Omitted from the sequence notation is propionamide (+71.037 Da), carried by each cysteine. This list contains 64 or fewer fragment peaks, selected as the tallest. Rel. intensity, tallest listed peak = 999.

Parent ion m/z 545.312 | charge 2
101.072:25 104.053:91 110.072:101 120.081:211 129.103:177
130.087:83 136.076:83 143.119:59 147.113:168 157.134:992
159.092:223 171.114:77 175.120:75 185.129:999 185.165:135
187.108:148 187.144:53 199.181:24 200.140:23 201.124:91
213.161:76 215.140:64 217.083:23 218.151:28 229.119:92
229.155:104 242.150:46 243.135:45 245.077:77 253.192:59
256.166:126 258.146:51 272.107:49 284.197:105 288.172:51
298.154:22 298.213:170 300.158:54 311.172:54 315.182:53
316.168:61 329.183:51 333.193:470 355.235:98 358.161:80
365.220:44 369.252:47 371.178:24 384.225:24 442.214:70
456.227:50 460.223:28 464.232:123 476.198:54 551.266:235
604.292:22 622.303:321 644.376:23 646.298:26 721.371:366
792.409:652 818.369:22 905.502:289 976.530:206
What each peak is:
147.113,y1 +K
333.193,y2 +W
464.232,y3 +M
551.266,y4 +S
622.303,y5 +A
721.371,y6 +V
792.409,y7 +A
905.502,y8 +I
976.530,y9 +A
185.129,b2 +IA
298.213,b3 +I
369.252,b4 +A
129.103,y1-H2O
130.087,y1-NH3
315.182,y2-H2O
316.168,y2-NH3
604.292,y5-H2O
157.134,a2
143.119,internal AV-CO
171.114,internal AV
242.150,internal AVA
256.166,internal AIA
258.146,internal VAS
284.197,internal IAV
329.183,internal AVAS
355.235,internal AIAV
476.198,internal ASMW
104.053,immonium M
159.092,immonium W
ID: IAIAVASMWK
Confidence: firm
Other candidates: none found
PTMs: none; Intensity explained: 75%; Backbone bonds with an ion: 9 of 9; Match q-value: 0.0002

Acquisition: Proteins were digested with trypsin. Analysis was carried out on Q Exactive.